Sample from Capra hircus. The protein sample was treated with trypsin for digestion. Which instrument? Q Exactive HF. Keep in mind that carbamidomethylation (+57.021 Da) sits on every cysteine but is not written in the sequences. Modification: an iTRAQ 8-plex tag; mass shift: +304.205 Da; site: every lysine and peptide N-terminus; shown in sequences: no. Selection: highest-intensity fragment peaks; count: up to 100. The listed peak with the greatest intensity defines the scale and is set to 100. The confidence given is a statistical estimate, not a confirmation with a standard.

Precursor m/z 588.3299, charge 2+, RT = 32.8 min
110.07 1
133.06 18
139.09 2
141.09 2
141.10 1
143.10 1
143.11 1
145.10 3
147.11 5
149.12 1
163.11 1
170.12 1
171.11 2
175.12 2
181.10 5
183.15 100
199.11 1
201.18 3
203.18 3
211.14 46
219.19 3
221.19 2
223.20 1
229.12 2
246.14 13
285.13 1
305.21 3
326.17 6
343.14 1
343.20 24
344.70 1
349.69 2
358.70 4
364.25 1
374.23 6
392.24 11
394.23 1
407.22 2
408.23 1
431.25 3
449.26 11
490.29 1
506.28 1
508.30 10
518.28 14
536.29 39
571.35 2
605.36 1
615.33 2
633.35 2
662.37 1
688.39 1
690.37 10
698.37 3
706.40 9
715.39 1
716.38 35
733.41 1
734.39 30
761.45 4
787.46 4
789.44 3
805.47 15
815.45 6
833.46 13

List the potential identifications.
SGSPTVPIN (0.99)

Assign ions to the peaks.
133.06: y1; 246.14: y2; 343.20: y3; 392.24: b1; 449.26: b2; 536.29: b3; 633.35: b4; 734.39: b5; 833.46: b6; 229.12: y2-NH3; 326.17: y3-NH3; 431.25: b2-H2O; 518.28: b3-H2O; 615.33: b4-H2O; 716.38: b5-H2O; 815.45: b6-H2O; 364.25: a1; 508.30: a3; 706.40: a5; 805.47: a6; 171.11: int(PT-CO); 181.10: int(PT-H2O); 183.15: int(PI-CO); 199.11: int(PT); 211.14: int(PI)

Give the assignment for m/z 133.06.
At m/z 133.06: y1, corresponding to the last residue (N), charge 1+.

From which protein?
calcium/calmodulin-dependent protein kinase (CAMK2D, A0A452E1R3), residues 469 to 477.

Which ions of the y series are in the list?
y1, y2 and y3.

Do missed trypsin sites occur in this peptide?
Zero.